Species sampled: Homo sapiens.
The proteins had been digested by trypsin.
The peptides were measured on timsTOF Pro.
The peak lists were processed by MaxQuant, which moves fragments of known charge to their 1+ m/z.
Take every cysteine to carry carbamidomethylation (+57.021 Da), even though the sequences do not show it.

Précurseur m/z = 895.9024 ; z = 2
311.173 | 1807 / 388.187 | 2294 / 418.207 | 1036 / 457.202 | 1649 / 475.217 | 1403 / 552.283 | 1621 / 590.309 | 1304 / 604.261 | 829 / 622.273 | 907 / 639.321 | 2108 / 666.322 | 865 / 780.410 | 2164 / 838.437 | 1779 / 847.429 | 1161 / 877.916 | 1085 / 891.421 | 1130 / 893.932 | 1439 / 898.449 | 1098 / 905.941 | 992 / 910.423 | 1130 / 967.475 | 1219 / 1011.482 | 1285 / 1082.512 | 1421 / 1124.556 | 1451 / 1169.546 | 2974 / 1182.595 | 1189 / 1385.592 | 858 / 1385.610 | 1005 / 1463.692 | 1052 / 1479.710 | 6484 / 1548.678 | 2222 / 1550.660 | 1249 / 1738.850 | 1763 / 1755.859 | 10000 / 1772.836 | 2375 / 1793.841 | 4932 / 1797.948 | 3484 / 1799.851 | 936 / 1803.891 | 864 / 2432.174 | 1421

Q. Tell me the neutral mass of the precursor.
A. Result 1789.790 Da; calc: (m/z − 1.00728) × 2.

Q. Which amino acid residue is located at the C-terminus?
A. Lysine (K).

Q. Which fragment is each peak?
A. 590.309 y5; 838.437 y7 +TF; 967.475 y8 +E; 1082.512 y9 +D; 1169.546 y10 +S; 1385.610 y12 +SE; 1548.678 y13 +Y; 622.273 b5; 388.187 b3-18; 475.217 b4-18; 604.261 b5-18

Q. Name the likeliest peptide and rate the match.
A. ELYSESDETFDQISK, 0.99

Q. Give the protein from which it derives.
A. Multimerin-2 (MMRN2, Q9H8L6), residues 414 to 428.